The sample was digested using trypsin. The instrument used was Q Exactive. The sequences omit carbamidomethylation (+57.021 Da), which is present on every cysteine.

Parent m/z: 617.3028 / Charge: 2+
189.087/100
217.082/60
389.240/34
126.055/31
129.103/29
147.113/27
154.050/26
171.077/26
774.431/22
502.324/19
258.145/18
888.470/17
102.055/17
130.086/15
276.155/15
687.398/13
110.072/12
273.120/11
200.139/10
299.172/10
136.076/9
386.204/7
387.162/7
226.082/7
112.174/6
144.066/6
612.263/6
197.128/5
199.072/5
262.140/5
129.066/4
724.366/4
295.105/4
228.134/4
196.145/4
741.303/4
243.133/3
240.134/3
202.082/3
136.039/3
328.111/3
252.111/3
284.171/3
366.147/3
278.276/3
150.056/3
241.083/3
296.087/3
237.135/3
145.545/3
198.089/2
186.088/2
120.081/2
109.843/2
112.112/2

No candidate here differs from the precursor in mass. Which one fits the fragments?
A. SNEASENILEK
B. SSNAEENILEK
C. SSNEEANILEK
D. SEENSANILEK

D fits best. The number of matched b and y ions is 5 for A, 4 for B, 5 for C and 8 for D.

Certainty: 0.99
Peaks accounted for:
- 102.06: imm E
- 129.10: y1-18
- 130.09: y1-17
- 147.11: y1
- 186.09: int(AN)
- 189.09: a2
- 199.07: b2-18
- 200.14: int(NI-28)
- 202.08: int(NS)
- 217.08: b2
- 228.13: int(NI)
- 243.13: int(LE)
- 258.15: y2-18
- 273.12: int(NSA)
- 276.16: y2
- 299.17: int(ANI)
- 328.11: b3-18
- 386.20: int(SANI)
- 387.16: int(NSAN)
- 389.24: y3
- 502.32: y4
- 687.40: y6
- 774.43: y7
- 888.47: y8